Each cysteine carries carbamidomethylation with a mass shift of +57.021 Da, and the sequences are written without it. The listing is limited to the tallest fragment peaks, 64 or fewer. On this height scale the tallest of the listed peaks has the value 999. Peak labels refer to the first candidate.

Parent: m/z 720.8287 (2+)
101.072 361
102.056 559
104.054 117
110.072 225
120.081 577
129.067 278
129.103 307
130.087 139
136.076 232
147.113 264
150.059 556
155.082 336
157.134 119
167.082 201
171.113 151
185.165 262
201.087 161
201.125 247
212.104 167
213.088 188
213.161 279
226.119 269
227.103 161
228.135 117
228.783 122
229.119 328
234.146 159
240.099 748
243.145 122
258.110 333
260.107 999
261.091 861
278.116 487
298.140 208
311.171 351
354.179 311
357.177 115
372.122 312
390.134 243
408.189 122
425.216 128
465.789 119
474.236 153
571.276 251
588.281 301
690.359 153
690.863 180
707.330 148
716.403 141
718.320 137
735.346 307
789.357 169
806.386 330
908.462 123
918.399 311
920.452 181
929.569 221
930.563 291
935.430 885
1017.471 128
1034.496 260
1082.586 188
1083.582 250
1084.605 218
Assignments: 150.06 y1 +M | 278.12 y2 +Q | 212.10 b2 +NP | 311.17 b3 +V | 425.22 b4 +N | 588.28 b5 +Y | 735.35 b6 +F | 806.39 b7 +A | 935.43 b8 +E | 1034.50 b9 +V | 260.11 y2-18 | 261.09 y2-17 | 390.13 y3-17 | 408.19 b4-17 | 718.32 b6-17 | 789.36 b7-17 | 918.40 b8-17 | 1017.47 b9-17 | 357.18 int(VEQ) | 474.24 int(PVNY) | 101.07 imm(Q) | 102.06 imm(E) | 104.05 imm(M) | 120.08 imm(F) | 136.08 imm(Y)
Call: NPVNYFAEVEQM
Certainty: 0.99
Modifications: none
Error: +2.6 ppm
Bond coverage: 10 of 11
Protein: Catalase (Cat, P24270)
Protein's organism: Mus musculus
Neutral mass: 1439.643 Da
Order not fixed by the main ion series: N1-P2

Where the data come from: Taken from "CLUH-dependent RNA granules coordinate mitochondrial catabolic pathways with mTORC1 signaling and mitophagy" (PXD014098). This sample is of Mus musculus origin. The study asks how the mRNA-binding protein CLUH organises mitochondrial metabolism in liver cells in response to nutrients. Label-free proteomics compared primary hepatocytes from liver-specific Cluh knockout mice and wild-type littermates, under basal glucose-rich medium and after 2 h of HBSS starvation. Experimental condition: material: primary hepatocytes; genotype: liver-specific Cluh knockout. Proteins were digested with trypsin. Spectra were recorded on Q Exactive using HCD fragmentation.